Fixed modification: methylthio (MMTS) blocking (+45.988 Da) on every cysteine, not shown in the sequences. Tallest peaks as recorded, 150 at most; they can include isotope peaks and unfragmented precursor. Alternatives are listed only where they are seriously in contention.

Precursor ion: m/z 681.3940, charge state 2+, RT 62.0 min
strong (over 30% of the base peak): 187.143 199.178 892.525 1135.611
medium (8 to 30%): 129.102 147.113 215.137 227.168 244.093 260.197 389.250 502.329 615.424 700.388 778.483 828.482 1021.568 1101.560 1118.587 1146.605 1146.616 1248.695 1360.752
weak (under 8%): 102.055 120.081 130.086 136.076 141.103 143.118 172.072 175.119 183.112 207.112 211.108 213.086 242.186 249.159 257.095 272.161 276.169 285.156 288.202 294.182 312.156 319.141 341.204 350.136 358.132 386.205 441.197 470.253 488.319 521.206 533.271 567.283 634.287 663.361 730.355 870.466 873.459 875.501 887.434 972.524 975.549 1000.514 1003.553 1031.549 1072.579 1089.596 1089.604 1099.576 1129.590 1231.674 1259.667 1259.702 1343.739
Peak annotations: y1 175.119; y2 288.202; y3 389.250; y4 502.329; y5 615.424; y6 778.483; y7 892.525; y8 1021.568; y9 1135.611; y10 1248.695; y7-NH3 875.501; y8-H2O 1003.553; y9-NH3 1118.587; y10-NH3 1231.674; b5-NH3 567.283; a2 199.178; int. NE 244.093; imm(E) 102.055; imm(Y) 136.076
Suggested sequence: ILNENYILTLR (prob. 0.99)
Modifications: none; Molecular formula: C62H104N16O18; Calculated mass: 1360.7715 Da; Matched intensity: 53%; Bonds covered: 10 of 10; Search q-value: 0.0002; Measured neutral mass: 1360.773 Da

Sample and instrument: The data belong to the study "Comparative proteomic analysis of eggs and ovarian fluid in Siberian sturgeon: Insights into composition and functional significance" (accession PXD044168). The sample comes from Acipenser baerii. The proteins underwent trypsin digestion. Acquired on Orbitrap Exploris 480.